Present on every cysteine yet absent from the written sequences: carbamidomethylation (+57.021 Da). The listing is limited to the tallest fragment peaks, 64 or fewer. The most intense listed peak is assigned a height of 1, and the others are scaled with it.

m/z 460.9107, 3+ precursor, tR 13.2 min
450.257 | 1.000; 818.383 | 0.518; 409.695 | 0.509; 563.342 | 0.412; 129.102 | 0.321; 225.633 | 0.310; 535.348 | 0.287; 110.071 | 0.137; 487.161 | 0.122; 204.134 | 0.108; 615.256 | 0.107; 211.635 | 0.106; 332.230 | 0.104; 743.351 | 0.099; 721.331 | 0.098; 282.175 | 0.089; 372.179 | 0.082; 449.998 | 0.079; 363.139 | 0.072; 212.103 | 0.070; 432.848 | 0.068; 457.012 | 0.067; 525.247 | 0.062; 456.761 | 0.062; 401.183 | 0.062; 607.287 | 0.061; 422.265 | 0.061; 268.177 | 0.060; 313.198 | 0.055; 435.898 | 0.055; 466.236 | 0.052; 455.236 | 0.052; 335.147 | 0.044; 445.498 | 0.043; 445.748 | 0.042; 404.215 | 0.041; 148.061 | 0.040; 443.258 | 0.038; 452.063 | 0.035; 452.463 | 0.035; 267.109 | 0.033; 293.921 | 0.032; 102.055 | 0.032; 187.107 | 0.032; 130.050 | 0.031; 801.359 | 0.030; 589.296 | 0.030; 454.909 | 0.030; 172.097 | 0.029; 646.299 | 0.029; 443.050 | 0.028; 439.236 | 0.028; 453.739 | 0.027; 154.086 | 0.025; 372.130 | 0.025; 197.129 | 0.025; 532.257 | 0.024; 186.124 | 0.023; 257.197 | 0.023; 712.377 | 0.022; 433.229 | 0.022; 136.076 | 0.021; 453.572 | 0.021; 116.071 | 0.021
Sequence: RGVHIPNCDKKG
Reliability: firm, 99%
PTMs: only the fixed ones; Error: +0.8 ppm; Explained intensity: 73%; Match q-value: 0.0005; Protein: Insulin-like growth factor-binding protein 3 (IGFBP3, P17936); Protein positions: 233-244; Neutral mass: 1379.710 Da; Residues the ladder does not order: R1-V3, C8-D9, K11-G12
Annotated peaks:
| m/z | ion |
|---|---|
| 110.071 | H immonium |
| 186.124 | y2-H2O |
| 187.107 | y2-NH3 |
| 204.134 | y2 |
| 212.103 | int(PN) |
| 225.633 | b4^2 |
| 257.197 | int(KK) |
| 282.175 | b5^2 |
| 313.198 | b3 |
| 332.230 | y3 |
| 401.183 | y7-NH3^2 |
| 409.695 | y7^2 |
| 422.265 | a4 |
| 433.229 | b4-NH3 |
| 450.257 | b4 |
| 454.909 | precursor-H2O^3 |
| 455.236 | precursor-NH3^3 |
| 466.236 | y8^2 |
| 487.161 | int(PNCD) |
| 525.247 | b9^2 |
| 532.257 | int(CDKK) |
| 535.348 | a5 |
| 563.342 | b5 |
| 589.296 | b10^2 |
| 607.287 | y5 |
| 615.256 | int(PNCDK) |
| 721.331 | y6 |
| 743.351 | int(PNCDKK) |
| 801.359 | y7-NH3 |
| 818.383 | y7 |

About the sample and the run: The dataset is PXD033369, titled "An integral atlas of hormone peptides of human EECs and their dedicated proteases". Material from Homo sapiens was analysed. Human ileum-derived organoids with doxycycline-inducible NEUROG3 were differentiated into enteroendocrine cells to study prohormone processing. CRISPR-Cas9 knockouts of hormone-processing proteases (PCSK1, PCSK2, PCSK1/PCSK2, CPE, CPB1 and others) were compared with parental and wild-type sibling clones by peptidomics of intracellular lysates and stimulated secretomes, in technical triplicates. Recorded for this sample: genotype: wild type. Measurement was carried out with no protease digestion. Acquired on Orbitrap Exploris 480.